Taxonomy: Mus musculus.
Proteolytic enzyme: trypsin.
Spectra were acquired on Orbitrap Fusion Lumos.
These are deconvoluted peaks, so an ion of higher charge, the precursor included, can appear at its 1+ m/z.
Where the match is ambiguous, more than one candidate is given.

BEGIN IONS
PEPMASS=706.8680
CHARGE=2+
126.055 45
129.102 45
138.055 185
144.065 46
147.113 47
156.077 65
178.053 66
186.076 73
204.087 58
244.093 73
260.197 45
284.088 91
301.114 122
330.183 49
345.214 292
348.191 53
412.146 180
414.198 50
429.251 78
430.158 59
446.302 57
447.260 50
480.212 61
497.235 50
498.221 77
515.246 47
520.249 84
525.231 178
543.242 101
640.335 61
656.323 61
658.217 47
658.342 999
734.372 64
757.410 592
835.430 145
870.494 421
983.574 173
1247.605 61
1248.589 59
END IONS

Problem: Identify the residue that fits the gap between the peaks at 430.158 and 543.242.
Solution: Gap 113.084: leucine or isoleucine (L/I), residue mass 113.084.

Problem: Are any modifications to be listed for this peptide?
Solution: None.

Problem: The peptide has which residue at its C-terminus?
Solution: It is lysine (K).

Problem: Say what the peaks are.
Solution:
mz,ion
147.113,y1+
345.214,y3+
658.342,y6+
757.410,y7+
870.494,y8+
983.574,y9+
430.158,b4+
543.242,b5+
656.323,b6+
129.102,y1-H2O+
640.335,y6-H2O+
284.088,b3-H2O+
412.146,b4-H2O+
525.231,b5-H2O+
515.246,a5+
244.093,int(DQ)
301.114,int(GDQ)
414.198,int(GDQL)

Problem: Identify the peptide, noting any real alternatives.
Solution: EGDQLIVPSEPTK, 0.99

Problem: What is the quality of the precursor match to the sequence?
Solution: The calculated value is m/z 706.8670, and the resulting error is +1.4 ppm.

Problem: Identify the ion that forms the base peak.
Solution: The peak at m/z 658.342 is assigned to y6+, which represents the last 6 residues (PSEPTK), charge 1+.

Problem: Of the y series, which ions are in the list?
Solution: y1, y3, y6, y7, y8 and y9.